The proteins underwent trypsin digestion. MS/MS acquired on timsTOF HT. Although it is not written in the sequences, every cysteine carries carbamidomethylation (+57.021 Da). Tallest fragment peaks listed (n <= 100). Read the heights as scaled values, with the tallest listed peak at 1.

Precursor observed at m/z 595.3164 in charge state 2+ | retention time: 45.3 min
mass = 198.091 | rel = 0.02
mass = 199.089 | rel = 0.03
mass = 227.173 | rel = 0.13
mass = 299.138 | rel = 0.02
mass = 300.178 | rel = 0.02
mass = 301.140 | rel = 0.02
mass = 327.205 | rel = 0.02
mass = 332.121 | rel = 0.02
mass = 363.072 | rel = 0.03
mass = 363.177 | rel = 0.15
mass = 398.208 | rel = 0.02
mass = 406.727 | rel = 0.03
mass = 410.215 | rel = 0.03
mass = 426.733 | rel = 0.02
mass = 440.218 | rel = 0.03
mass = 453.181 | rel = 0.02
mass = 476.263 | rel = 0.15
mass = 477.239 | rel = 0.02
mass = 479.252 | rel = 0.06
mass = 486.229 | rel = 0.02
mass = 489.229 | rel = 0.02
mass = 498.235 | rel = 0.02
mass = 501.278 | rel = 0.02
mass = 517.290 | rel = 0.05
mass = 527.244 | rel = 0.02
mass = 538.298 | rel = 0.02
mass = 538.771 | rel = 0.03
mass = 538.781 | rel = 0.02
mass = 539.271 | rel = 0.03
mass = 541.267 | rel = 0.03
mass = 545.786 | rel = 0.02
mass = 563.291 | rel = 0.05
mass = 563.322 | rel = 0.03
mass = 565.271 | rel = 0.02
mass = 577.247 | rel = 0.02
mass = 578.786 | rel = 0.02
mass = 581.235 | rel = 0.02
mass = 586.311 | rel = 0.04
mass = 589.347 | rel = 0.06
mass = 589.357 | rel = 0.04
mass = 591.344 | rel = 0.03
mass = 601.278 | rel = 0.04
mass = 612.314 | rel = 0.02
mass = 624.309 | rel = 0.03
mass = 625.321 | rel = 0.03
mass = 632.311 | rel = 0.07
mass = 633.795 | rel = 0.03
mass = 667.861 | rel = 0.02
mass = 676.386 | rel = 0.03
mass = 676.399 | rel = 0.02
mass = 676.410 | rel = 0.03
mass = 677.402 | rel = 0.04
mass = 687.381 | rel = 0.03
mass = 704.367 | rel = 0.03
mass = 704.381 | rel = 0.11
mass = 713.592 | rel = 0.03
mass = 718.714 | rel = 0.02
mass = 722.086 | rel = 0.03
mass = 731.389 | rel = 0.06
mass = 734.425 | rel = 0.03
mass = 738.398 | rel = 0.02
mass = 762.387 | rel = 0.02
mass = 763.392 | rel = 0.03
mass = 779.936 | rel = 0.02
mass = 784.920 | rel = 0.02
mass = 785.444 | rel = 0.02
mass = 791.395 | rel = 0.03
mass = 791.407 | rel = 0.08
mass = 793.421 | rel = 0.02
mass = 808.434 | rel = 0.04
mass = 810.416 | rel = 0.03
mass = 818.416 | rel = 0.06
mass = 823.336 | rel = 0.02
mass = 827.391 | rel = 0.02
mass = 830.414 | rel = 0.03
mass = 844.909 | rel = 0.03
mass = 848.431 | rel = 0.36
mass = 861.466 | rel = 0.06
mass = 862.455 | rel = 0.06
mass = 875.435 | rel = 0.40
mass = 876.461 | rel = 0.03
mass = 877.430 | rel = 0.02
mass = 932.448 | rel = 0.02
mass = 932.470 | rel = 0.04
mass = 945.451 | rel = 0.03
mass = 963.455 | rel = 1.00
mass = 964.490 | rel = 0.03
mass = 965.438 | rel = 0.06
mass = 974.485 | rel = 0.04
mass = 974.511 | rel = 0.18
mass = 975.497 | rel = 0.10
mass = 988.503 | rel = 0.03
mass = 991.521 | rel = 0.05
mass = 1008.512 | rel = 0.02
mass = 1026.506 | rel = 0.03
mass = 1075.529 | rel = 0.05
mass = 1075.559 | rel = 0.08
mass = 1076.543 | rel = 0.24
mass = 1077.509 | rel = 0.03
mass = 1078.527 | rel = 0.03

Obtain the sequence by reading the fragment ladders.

The precursor, m/z 595.3164 with charge state 2+, has neutral mass 1188.618 Da.

For the y series, read from the C-terminus and start from water plus a proton (19.018):
y 363.177: +344.159 = a gap that this step does not resolve
y 476.263: +113.086 = L/I
y 589.347: +113.084 = L/I
y 704.381: +115.034 = D
y 791.407: +87.026 = S
y 848.431: +57.024 = G
y 963.455: +115.024 = D
y 1076.543: +113.088 = L/I
From the last y ion up to MH+: 113.08 = L/I

From the N-terminus, the b series, with one proton (1.007) as its origin:
b2 227.173: +226.166 = a gap consistent with L/I + L/I
b 601.278: +374.105 = a gap that this step does not resolve

From these steps alone: LLDGSDLL{344.159}. L stands for leucine or isoleucine, which have the same mass.

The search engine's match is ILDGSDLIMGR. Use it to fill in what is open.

MGR weighs 344.163, for the gap of 344.159.
The whole peptide comes to 1188.617 Da, against 1188.618 measured.

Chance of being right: 99%
Labelled peaks: b2 = 227.173, y3 = 363.177, y4 = 476.263, y10^2+ = 538.771, y10^2+ iso1 = 539.271, parent-H2O^2+ = 586.311, y5 = 589.347, b6 = 601.278, y6 = 704.381, y7 = 791.407, y8-H2O = 830.414, y8 = 848.431, y9-H2O = 945.451, y9 = 963.455, y10 = 1076.543